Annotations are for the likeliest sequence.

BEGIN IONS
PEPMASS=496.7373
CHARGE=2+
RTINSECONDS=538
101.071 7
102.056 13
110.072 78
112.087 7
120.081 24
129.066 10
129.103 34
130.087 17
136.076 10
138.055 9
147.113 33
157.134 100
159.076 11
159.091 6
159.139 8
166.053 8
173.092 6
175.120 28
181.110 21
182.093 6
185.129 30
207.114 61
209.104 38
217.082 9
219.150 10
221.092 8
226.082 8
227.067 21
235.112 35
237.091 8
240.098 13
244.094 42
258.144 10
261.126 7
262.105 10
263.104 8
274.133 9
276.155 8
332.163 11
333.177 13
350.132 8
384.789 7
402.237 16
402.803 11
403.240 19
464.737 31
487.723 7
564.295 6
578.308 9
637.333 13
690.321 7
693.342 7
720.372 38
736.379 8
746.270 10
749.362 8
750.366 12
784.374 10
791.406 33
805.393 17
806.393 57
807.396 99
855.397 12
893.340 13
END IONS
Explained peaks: y1 = 175.120 | y5 = 637.333 | y6 = 784.374 | b2 = 209.104 | y6-CH4SO = 720.372 | y7-CH4SO = 791.406 | a2 = 181.110 | parent-CH4SO(2+) = 464.737 | imm(E) = 102.056 | imm(H) = 110.072 | imm(R-NH3) = 112.087 | imm(Y) = 136.076
Peptide: HAM(ox)AVYER
Assignment confidence: 0.99
Mods: oxidation on M3
Monoisotopic mass: 991.4546 Da
Precursor error: +5.5 ppm
Share of listed intensity explained: 26%
From protein: Pre-mRNA-splicing factor SYF1 (XAB2, Q9HCS7)
Species: Homo sapiens
Observed mass: 991.460 Da
Order not shown by the fragments: H1-A2, A4-E7

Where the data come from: The sample was prepared from Homo sapiens. Conditions of this sample: strain: U-2 OS; material: cells. The digesting enzyme was trypsin. For these measurements the instrument was Q Exactive HF and fragmentation was done by HCD.